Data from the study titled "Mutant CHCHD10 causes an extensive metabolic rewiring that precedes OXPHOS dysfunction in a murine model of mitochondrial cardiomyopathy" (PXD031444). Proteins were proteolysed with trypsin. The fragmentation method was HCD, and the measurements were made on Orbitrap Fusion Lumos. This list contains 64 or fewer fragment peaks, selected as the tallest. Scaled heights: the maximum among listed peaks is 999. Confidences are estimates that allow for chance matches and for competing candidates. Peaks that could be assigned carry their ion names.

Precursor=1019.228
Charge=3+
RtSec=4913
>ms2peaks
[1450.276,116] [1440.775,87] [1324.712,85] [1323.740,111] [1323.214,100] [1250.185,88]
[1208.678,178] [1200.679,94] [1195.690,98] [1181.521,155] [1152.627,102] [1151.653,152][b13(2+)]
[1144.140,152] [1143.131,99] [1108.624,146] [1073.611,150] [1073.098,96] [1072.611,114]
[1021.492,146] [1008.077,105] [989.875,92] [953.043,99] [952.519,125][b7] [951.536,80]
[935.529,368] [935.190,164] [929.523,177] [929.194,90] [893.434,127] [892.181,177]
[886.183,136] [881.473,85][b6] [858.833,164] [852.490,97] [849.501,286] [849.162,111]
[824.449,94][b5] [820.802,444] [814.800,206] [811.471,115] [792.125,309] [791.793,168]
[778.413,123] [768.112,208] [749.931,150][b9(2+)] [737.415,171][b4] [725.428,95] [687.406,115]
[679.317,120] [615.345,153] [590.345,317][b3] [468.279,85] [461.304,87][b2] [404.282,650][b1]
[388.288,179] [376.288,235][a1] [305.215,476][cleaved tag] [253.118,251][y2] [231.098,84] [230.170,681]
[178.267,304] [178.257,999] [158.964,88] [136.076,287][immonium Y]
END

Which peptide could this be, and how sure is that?
#1 (tmtpro)-VGEFSGANK(tmtpro)EK(tmtpro)LEASITEYA	high, 99%

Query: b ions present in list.
b1, b2, b3, b4, b5, b6, b7, b9 and b13.

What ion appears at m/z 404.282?
The peak at m/z 404.282 comes from b1, that is, the first residue (V), charge 1+.

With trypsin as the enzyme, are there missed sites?
The enzyme failed to cut after K9 and K11, giving a count of 2.

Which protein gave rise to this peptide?
Thioredoxin (Txn, P10639), residues 86 to 105.